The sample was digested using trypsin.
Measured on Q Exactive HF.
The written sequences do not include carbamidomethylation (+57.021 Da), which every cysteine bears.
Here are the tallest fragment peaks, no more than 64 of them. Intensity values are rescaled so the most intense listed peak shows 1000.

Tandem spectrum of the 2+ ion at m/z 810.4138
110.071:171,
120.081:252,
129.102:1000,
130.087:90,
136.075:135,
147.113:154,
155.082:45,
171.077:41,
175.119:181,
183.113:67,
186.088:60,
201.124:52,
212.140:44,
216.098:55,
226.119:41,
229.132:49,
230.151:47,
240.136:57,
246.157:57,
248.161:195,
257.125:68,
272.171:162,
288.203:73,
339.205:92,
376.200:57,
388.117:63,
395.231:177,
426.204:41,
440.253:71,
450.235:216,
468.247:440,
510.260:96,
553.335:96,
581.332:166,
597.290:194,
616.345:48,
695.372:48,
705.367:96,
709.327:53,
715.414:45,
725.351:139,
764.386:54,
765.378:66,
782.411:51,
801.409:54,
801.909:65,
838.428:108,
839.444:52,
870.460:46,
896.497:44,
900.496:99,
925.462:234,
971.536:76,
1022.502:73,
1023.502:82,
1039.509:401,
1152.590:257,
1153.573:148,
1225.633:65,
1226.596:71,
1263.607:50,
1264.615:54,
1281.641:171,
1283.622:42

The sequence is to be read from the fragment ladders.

In neutral form, the 2+ precursor at m/z 810.4138 has a mass of 1618.813 Da.

In the y series, reading runs from the C-terminus and begins at water plus a proton (19.018):
y1 147.113: +128.095 = K
y2 248.161: +101.048 = T
y3 395.231: +147.070 = F
y4 510.260: +115.029 = D
y5 597.290: +87.030 = S
y6 725.351: +128.061 = Q
y7 838.428: +113.077 = L/I
y8 925.462: +87.034 = S
y9 1039.509: +114.047 = N
y10 1152.590: +113.081 = L/I
y11 1281.641: +129.051 = E
Final y -> MH+: 338.18 = a gap, not read here

Series: b; read from: N-terminus; start: a proton (1.007):
b(n) 339.205: +338.198 = a gap, not read here
b(n) 468.247: +129.042 = E
b(n) 581.332: +113.085 = L/I
b(n) 695.372: +114.040 = N
b(n) 782.411: +87.039 = S

What the steps support is [338.198 Da]ELNSLQSDFTK; they leave the rest open. Read L as L or I.

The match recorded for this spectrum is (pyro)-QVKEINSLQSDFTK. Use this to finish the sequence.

Gap 338.198 -> (pyro)-QVK (338.195)
Whole peptide: calculated 1618.820 Da, measured 1618.813.

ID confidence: 90%
Annotation: 129.10 [y1-18]; 468.25 [b4]; 1039.51 [y9]; 1152.59 [y10]; 120.08 [F immonium]; 925.46 [y8]; 450.24 [b4-18]; 248.16 [y2]; 597.29 [y5]; 395.23 [y3]; 1281.64 [y11]; 581.33 [b5]; 147.11 [y1]; 725.35 [y6]; 838.43 [y7]; 510.26 [y4]; 705.37 [y12^2]; 553.34 [a5]; 339.21 [b3]; 130.09 [y1-17]; 440.25 [a4]; 183.11 [a2]; 765.38 [b7-17]; 801.91 [precursor-17^2]; 216.10 [QS internal]; 764.39 [b7-18]; 1264.62 [y11-17]; 801.41 [precursor-18^2]; 201.12 [SL internal]; 782.41 [b7]; 1263.61 [y11-18]; 695.37 [b6]; 230.15 [y2-18]